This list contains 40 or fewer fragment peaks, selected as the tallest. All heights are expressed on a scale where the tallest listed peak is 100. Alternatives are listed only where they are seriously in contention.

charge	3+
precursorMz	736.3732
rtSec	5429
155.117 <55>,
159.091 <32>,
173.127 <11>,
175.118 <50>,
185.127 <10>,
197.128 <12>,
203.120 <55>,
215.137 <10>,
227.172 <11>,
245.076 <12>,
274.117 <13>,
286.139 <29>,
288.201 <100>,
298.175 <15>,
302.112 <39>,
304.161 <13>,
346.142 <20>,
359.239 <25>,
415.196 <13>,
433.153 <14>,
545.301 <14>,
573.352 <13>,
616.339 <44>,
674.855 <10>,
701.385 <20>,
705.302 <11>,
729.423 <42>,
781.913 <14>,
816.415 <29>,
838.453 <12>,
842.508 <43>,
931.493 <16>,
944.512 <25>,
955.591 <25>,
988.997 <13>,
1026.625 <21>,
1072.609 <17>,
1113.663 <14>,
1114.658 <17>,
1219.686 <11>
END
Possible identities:
1. VMDWLVDEFKKDQGIDLR - very high, 99%
Elemental formula: C99H155N25O30S
Calculated mass: 2206.1092 Da
Share of listed intensity explained: 57%
Bonds covered: 12 of 17
Protein: Chaperone protein DnaK (dnaK, A0A0K2GDF1)
Protein positions: 231-248
Precursor neutral mass: 2206.098 Da
Order not shown by the fragments: V1-M2, V6-D7, Q13-D16
Peak identities: 159.09 = imm. W, 175.12 = y1, 203.12 = a2, 245.08 = int. DE, 274.12 = int. DW-CO, 286.14 = int. GID, 288.20 = y2, 302.11 = int. DW, 346.14 = b3, 415.20 = int. DWL, 433.15 = int. MDW, 674.86 = y11^2, 701.39 = y6, 781.91 = y13^2, 816.42 = y7, 838.45 = y14^2, 931.49 = y15^2, 944.51 = y8, 989.00 = y16^2, 1072.61 = y9, 1219.69 = y10

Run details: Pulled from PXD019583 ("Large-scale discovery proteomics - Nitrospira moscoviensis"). Sampled organism(s): Nitrospira moscoviensis. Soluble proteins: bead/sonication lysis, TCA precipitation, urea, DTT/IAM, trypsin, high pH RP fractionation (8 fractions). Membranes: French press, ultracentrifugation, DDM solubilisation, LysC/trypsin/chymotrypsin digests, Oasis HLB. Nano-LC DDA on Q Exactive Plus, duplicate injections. Conditions of this sample: run type: fraction series; strain: M-1; genome: NZ_CP011801.1; material: cells; medium: NOB mineral salts medium with nitrite; setting: membrane bioreactor, steady state; extract: soluble protein fraction, high pH reversed-phase fractionated; fraction: high pH fraction 6. Digestion protease: trypsin.